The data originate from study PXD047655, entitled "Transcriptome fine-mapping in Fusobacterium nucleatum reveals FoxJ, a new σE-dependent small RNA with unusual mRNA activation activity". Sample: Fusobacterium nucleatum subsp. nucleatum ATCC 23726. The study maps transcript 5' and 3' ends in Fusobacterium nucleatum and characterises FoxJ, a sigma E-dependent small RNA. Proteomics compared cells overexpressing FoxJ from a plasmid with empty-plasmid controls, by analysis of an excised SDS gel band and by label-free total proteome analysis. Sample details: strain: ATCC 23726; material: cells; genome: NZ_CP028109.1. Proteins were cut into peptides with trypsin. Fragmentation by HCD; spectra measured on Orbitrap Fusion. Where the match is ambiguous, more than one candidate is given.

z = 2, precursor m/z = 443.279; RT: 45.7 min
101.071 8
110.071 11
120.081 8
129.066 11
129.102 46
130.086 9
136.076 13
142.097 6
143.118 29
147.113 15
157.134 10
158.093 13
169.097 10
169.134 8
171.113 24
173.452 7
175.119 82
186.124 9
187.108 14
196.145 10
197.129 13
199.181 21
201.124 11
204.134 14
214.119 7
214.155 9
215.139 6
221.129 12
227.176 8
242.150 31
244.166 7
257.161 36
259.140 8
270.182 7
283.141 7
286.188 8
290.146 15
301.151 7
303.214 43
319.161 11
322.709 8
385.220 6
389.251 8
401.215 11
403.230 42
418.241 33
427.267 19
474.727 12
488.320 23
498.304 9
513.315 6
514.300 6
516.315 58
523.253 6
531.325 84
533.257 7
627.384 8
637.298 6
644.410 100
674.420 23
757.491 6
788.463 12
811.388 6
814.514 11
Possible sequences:
* AGILLDRK	almost certain
Modified residues: none
Calculated monoisotopic mass: 884.5444 Da
Bond coverage: 7 of 7
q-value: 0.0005
Protein match: Large ribosomal subunit protein bL20 (rplT, Q8RGH2)
Location: 85-92
Labelled peaks: 101.071 (a2), 129.066 (b2), 129.102 (y1-H2O), 130.086 (y1-NH3), 147.113 (y1), 214.155 (a3), 242.150 (b3), 257.161 (y4-H2O++), 286.188 (y2-NH3), 303.214 (y2), 322.709 (y5++), 385.220 (int(LDR)), 401.215 (y3-NH3), 418.241 (y3), 498.304 (int(LLDR)), 513.315 (y4-H2O), 514.300 (y4-NH3), 531.325 (y4), 627.384 (y5-NH3), 644.410 (y5), 757.491 (y6), 814.514 (y7)